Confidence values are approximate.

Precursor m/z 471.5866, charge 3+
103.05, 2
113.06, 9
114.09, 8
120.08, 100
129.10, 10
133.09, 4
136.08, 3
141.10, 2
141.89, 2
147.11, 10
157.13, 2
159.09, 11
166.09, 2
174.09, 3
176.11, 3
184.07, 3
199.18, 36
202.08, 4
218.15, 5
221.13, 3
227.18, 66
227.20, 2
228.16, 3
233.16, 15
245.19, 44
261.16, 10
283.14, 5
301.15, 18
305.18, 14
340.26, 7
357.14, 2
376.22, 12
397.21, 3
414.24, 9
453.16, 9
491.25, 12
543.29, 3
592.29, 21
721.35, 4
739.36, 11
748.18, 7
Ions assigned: y1 +K (147.11); y2 +A (218.15); y3 +S (305.18); y4 +A (376.22); y5 +D (491.25); y6 +T (592.29); y7 +F (739.36); b2 +NS (202.08); b3 +V (301.15); b4 +L (414.24); y1-H2O (129.10); y7-H2O (721.35); b2-H2O (184.07); b3-H2O (283.14); b4-NH3 (397.21); b5-H2O (543.29); a2 (174.09); internal-LF-CO (233.16); internal-LF (261.16); imm F (120.08)
Candidate: NSVLFLFTDASAK, 0.99
Chemical formula: C65H101N15O20 | Error: +2.3 ppm | Explained intensity: 54% | Bonds covered: 10 of 12 | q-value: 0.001 | Measured neutral mass: 1411.738 Da

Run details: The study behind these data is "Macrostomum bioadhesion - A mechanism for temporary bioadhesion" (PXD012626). Source species: Macrostomum lignano. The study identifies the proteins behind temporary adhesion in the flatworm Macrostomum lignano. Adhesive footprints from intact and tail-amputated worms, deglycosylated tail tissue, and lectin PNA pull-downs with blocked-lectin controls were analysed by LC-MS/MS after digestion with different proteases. Experimental condition: strain: DV1; material: tail tissue; extract: deglycosylated. The proteins underwent trypsin digestion. Data were collected with HCD fragmentation on Q Exactive.